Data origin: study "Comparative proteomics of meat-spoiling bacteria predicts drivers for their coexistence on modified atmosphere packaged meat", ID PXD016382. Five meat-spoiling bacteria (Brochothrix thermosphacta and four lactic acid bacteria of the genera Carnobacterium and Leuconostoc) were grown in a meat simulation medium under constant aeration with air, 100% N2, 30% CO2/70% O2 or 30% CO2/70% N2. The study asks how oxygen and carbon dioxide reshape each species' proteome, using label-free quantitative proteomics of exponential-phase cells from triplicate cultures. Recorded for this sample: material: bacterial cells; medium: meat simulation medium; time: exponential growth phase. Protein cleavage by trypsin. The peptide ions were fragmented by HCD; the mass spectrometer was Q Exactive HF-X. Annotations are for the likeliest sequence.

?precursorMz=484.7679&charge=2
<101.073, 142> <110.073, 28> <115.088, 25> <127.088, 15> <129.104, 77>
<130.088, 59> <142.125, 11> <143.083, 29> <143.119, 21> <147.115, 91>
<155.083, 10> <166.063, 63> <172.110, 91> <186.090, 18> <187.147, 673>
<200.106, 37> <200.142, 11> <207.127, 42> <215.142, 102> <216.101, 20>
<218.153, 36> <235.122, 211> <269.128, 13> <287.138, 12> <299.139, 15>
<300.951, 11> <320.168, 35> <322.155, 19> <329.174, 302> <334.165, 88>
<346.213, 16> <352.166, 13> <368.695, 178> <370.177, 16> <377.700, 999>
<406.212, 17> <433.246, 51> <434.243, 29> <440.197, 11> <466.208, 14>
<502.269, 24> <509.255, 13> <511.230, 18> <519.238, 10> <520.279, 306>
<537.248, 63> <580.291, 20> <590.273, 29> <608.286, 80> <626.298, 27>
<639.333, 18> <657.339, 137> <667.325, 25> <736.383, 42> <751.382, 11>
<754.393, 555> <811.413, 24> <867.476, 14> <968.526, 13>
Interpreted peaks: y1 +K = 147.115 | y2 +A = 218.153 | y4 +GA = 346.213 | y5 +S = 433.246 | y6 +S = 520.279 | y7 +H = 657.339 | y7(2+) = 329.174 | y8 +P = 754.393 | y8(2+) = 377.700 | y9 +L = 867.476 | y9(2+) = 434.243 | b2 +TL = 215.142 | b8 = 751.382 | y1-H2O = 129.104 | y1-NH3 = 130.088 | y2-H2O = 200.142 | y6-H2O = 502.269 | y7-H2O = 639.333 | y7-H2O(2+) = 320.168 | y8-H2O = 736.383 | y8-H2O(2+) = 368.695 | a2 = 187.147 | parent = 968.526 | internal AA-CO = 115.088 | internal AA = 143.083 | internal GAA = 200.106 | internal PH-CO = 207.127 | internal SGA = 216.101 | internal PH = 235.122 | internal SGAA = 287.138 | internal PHS = 322.155 | internal PHSSG = 466.208 | internal PHSSGA = 537.248 | immonium H = 110.073
Plausible peptides:
1. TLPHSSGAAK (firm, 99%)
Chemical formula: C41H69N13O14
Share of listed intensity explained: 84%
Residues the ladder does not order: G7-A8